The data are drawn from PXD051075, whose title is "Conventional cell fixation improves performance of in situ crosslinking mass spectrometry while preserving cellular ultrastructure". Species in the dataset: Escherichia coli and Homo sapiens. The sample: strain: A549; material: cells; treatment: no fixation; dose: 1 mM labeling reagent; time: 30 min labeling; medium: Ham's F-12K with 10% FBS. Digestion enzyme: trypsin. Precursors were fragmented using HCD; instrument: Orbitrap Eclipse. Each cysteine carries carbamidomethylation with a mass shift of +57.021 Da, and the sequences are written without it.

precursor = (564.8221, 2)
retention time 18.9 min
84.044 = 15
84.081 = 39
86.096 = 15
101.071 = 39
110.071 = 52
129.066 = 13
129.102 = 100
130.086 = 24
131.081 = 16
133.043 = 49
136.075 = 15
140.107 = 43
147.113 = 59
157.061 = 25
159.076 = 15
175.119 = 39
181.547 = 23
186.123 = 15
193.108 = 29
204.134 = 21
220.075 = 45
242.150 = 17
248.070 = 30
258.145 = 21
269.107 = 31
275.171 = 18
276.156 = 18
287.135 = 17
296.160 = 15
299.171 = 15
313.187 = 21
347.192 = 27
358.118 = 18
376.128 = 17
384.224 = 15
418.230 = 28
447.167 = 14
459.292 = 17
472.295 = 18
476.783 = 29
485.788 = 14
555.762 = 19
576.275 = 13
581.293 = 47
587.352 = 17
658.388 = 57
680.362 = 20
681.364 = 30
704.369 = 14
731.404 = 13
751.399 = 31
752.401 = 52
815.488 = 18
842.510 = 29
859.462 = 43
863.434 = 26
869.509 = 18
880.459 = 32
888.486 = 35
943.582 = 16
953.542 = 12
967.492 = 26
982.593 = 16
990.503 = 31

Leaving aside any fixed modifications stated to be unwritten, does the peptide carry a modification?
Yes, this peptide has propionylation on K4 and propionylation on K7.

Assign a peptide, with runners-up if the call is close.
SAQK(prop)AQK(prop)AGK (90%)

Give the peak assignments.
y1+ (147.113), y2+ (204.134), y3+ (275.171), y4+ (459.292), y5+ (587.352), y6+ (658.388), y7+ (842.510), y8++ (485.788), b2+ (159.076), b3+ (287.135), y1-H2O+ (129.102), y1-NH3+ (130.086), y2-H2O+ (186.123), y3-NH3+ (258.145), y8-NH3+ (953.542), a2+ (131.081), Imm-Q-NH3 (84.044), Imm-K-NH3 (84.081), Imm-Q (101.071)

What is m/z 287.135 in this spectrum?
m/z 287.135 is identified as b3+, representing the first 3 residues (SAQ), charge 1+.